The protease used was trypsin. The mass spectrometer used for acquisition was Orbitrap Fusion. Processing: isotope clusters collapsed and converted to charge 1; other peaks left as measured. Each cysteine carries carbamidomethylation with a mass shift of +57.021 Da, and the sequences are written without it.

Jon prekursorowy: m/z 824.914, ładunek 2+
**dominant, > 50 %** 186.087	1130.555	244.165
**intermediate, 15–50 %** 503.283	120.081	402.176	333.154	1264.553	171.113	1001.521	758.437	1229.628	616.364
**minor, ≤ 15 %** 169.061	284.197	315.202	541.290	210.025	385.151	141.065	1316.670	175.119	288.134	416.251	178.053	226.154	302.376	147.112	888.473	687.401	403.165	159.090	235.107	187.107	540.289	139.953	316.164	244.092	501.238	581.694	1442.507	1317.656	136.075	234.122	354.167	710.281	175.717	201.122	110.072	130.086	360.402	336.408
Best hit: ANFSVENEAAISTAPK
Assignment confidence: almost certain
PTMs: none
Explained intensity: 69%
Bonds covered: 13 of 15
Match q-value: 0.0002
Precursor neutral mass: 1647.813 Da
Interpreted peaks: 186.087 is b2+ | 1130.555 is y11+ | 244.165 is y2+ | 503.283 is y5+ | 120.081 is imm. F | 402.176 is b4-H2O+ | 333.154 is b3+ | 1001.521 is y10+ | 758.437 is y8+ | 1229.628 is y12+ | 616.364 is y6+ | 169.061 is b2-NH3+ | 315.202 is y3+ | 1316.670 is y13+ | 416.251 is y4+ | 226.154 is y2-H2O+ | 147.112 is y1+ | 687.401 is y7+ | 403.165 is b4-NH3+ | 235.107 is internal FS | 187.107 is internal SV | 244.092 is internal EN | 501.238 is b5-H2O+ | 201.122 is internal IS | 130.086 is y1-NH3+